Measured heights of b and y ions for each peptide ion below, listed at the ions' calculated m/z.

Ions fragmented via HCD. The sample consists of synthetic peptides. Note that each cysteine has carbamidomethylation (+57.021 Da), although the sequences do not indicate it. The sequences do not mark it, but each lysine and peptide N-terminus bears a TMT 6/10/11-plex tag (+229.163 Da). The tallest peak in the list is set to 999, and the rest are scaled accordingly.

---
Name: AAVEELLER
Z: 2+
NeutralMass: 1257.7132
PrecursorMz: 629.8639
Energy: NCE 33
masses: [175.12, 301.21, 304.16, 372.24, 417.25, 471.31, 530.33, 600.36, 659.37, 729.40, 788.41, 842.48, 887.48, 955.57, 958.52, 1084.61]
heights: [839, 320, 60, 230, 20, 250, 370, 370, 260, 999, 130, 739, 180, 370, 370, 450]
ion: ["y1", "b1", "y2", "b2", "y3", "b3", "y4", "b4", "y5", "b5", "y6", "b6", "y7", "b7", "y8", "b8"]

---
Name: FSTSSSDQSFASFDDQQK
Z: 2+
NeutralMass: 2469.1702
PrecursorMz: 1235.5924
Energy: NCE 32
masses: [376.28, 377.24, 464.27, 504.33, 565.32, 632.39, 652.35, 739.38, 747.42, 826.41, 862.45, 941.44, 1009.52, 1069.50, 1096.55, 1156.53, 1167.58, 1374.64]
heights: [619, 350, 230, 240, 250, 989, 140, 130, 699, 170, 240, 999, 160, 270, 470, 240, 300, 140]
ion: ["y1", "b1", "b2", "y2", "b3", "y3", "b4", "b5", "y4", "b6", "y5", "b7", "y6", "b8", "y7", "b9", "y8", "b11"]

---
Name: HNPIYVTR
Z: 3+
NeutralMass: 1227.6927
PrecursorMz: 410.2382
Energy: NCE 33
masses: [175.12, 184.12, 241.14, 276.17, 289.67, 346.21, 367.23, 374.72, 375.24, 481.27, 538.30, 651.38, 691.41, 748.44]
heights: [130, 40, 589, 110, 230, 10, 330, 50, 170, 809, 999, 110, 10, 80]
ion: ["y1", "b1^2+", "b2^2+", "y2", "b3^2+", "b4^2+", "b1", "y6^2+", "y3", "b2", "y4", "y5", "b4", "y6"]

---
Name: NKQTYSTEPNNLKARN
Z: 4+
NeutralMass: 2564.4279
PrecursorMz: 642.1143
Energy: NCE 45
masses: [133.06, 289.16, 344.21, 351.24, 359.23, 360.20, 415.27, 415.77, 465.79, 472.80, 529.82, 547.32, 578.34, 590.84, 641.36, 642.86, 693.39, 705.89, 717.46, 736.90, 741.41, 811.43, 818.44, 829.53, 830.54, 944.58, 1058.63, 1155.68]
heights: [100, 170, 500, 380, 50, 260, 729, 280, 879, 100, 100, 559, 999, 629, 500, 230, 110, 390, 110, 160, 70, 70, 70, 80, 110, 130, 80, 430]
ion: ["y1", "y2", "b1", "b2^2+", "y4^2+", "y3", "b3^2+", "y5^2+", "b4^2+", "y6^2+", "y7^2+", "b5^2+", "y8^2+", "b6^2+", "b7^2+", "y9^2+", "y10^2+", "b8^2+", "y4", "y11^2+", "y15^3+", "b10^2+", "y12^2+", "b3", "y5", "y6", "y7", "y8"]

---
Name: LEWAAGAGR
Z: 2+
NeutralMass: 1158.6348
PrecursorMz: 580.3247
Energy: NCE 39
masses: [175.12, 232.14, 303.18, 343.25, 360.20, 431.24, 472.30, 502.27, 658.38, 688.35, 729.41, 800.45, 817.40, 857.47, 928.51]
heights: [819, 110, 90, 480, 160, 210, 999, 290, 569, 579, 619, 240, 370, 380, 60]
ion: ["y1", "y2", "y3", "b1", "y4", "y5", "b2", "y6", "b3", "y7", "b4", "b5", "y8", "b6", "b7"]

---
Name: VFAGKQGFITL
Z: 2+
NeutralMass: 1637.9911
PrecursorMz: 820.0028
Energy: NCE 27
masses: [233.15, 329.24, 476.31, 481.32, 545.34, 547.34, 573.86, 647.39, 655.89, 678.38, 703.93, 754.46, 961.62, 1089.68, 1092.66, 1163.70, 1310.77]
heights: [40, 380, 130, 70, 160, 120, 80, 509, 20, 10, 999, 569, 20, 10, 40, 30, 60]
ion: ["y2", "b1", "b2", "b5^2+", "b6^2+", "b3", "b7^2+", "b8^2+", "y10^2+", "y6", "b9^2+", "b10^2+", "b5", "b6", "y8", "y9", "y10"]

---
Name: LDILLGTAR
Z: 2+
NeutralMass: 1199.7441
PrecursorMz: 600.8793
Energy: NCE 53
masses: [175.12, 246.16, 343.25, 347.20, 404.23, 458.28, 517.31, 571.37, 630.39, 684.45, 743.48, 797.53, 854.55, 858.50]
heights: [350, 60, 110, 20, 60, 999, 40, 340, 30, 160, 80, 10, 10, 10]
ion: ["y1", "y2", "b1", "y3", "y4", "b2", "y5", "b3", "y6", "b4", "y7", "b5", "b6", "y8"]

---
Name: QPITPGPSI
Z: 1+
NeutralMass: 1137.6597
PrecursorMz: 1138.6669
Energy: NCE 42
masses: [219.13, 316.19, 358.23, 373.21, 455.28, 470.26, 568.37, 571.31, 669.41]
heights: [70, 210, 999, 100, 260, 110, 170, 20, 30]
ion: ["y2", "y3", "b1", "y4", "b2", "y5", "b3", "y6", "b4"]